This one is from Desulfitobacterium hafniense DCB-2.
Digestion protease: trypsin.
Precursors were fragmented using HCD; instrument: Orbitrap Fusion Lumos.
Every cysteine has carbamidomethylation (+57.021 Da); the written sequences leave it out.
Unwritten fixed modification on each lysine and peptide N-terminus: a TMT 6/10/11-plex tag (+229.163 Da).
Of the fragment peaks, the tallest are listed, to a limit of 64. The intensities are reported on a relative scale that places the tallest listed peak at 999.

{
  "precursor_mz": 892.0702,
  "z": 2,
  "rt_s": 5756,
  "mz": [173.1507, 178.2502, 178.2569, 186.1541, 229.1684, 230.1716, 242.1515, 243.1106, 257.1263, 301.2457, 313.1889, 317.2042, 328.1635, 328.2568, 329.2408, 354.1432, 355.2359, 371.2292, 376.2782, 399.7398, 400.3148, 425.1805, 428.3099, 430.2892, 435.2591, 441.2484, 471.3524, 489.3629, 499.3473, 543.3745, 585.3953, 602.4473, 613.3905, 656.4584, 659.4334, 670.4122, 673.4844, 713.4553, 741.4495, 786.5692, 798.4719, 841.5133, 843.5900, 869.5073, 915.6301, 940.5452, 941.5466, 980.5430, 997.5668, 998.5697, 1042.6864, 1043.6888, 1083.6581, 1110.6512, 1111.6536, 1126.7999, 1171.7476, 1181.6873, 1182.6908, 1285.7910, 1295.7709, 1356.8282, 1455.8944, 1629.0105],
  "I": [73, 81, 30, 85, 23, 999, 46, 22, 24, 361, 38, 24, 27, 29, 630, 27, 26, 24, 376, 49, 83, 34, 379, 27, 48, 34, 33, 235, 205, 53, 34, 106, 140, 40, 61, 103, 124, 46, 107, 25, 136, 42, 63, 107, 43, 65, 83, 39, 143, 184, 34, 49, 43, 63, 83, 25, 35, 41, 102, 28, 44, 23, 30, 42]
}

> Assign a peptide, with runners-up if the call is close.
VVANGAGAAGIAIIK - 99%

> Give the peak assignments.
{"y1": 376.2782, "y2": 489.3629, "y3": 602.4473, "y4": 673.4844, "y5": 786.5692, "y6": 843.5900, "y9": 1042.6864, "b1": 329.2408, "b2": 428.3099, "b3": 499.3473, "b4": 613.3905, "b5": 670.4122, "b6": 741.4495, "b7": 798.4719, "b8": 869.5073, "b9": 940.5452, "b10": 997.5668, "b11": 1110.6512, "b12": 1181.6873, "y4-NH3": 656.4584, "b10-NH3": 980.5430, "a1": 301.2457, "a2": 400.3148, "a3": 471.3524, "a4": 585.3953, "a6": 713.4553, "a8": 841.5133, "AGI internal": 242.1515, "ANG internal": 243.1106, "GAGA internal": 257.1263, "AAGI internal": 313.1889, "GIAI internal": 355.2359, "intact tag": 230.1716, "b11 isotope": 1111.6536}

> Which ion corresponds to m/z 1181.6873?
The peak at m/z 1181.6873 is assigned to b12, which represents the first 12 residues (VVANGAGAAGIA), charge 1+.

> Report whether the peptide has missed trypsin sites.
No.

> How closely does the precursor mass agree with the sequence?
+7.0 ppm, based on a calculated m/z of 892.0639.

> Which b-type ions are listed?
b1, b2, b3, b4, b5, b6, b7, b8, b9, b10, b11 and b12.